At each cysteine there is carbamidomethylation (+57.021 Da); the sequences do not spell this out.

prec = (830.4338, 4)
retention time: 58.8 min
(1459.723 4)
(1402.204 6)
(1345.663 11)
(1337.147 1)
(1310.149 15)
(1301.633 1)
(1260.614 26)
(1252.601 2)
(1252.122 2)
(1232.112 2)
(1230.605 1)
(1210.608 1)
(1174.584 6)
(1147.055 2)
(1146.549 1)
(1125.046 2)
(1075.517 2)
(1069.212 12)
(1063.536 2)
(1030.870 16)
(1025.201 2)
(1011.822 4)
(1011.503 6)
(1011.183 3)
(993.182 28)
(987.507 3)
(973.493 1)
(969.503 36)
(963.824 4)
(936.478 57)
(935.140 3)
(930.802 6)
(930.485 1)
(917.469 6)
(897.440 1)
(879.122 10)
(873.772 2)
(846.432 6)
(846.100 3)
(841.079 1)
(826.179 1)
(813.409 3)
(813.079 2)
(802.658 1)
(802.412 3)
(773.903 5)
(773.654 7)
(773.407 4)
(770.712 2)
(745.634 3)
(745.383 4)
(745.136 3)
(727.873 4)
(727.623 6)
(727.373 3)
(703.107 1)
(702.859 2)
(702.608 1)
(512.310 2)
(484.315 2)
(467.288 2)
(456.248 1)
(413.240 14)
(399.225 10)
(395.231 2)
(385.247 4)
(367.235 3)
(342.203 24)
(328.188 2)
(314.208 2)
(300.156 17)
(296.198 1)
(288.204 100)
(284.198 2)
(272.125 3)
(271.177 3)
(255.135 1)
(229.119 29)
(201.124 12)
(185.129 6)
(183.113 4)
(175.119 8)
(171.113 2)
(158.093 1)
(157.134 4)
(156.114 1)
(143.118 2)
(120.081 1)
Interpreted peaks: immonium F = 120.081, internal AV-CO = 143.118, internal LA-CO = 157.134, y1-NH3 = 158.093, internal AV = 171.113, y1 = 175.119, internal LA = 185.129, a2 = 201.124, b2 = 229.119, y2-NH3 = 271.177, internal VGD = 272.125, internal LAV = 284.198, y2 = 288.204, internal DLA = 300.156, a3 = 314.208, b3 = 342.203, a4 = 385.247, b4-H2O = 395.231, internal DLAV = 399.225, b4 = 413.240, a5 = 484.315, b5 = 512.310, y24^4 = 745.136, y24^4+i = 745.383, y24^4+2i = 745.634, y25^4 = 773.407, y25^4+i = 773.654, y25^4+2i = 773.903, y18^3 = 813.079, y18^3+i = 813.409, prec-NH3^4 = 826.179, y19^3 = 846.100, y19^3+i = 846.432, y20^3 = 879.122, y21^3 = 917.469, y22^3 = 936.478, y23^3 = 969.503, y24^3 = 993.182, b25^3 = 1011.183, y15^2 = 1011.503, y25^3 = 1030.870, y26^3 = 1069.212, y17-NH3^2 = 1146.549, y17-NH3^2+i = 1147.055, y18-NH3^2 = 1210.608, y9 = 1230.605
Interpretation: IDLAVGDVVKTWRFSNMRQWNVNWDIR (99%)
Elemental formula: C150H228N44O40S | Theoretical neutral mass: 3317.6880 Da | Backbone bonds with an ion: 13 of 26 | Species: Homo sapiens

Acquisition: This sample is of Homo sapiens origin. Protease: trypsin. MS2 fragmentation method: HCD.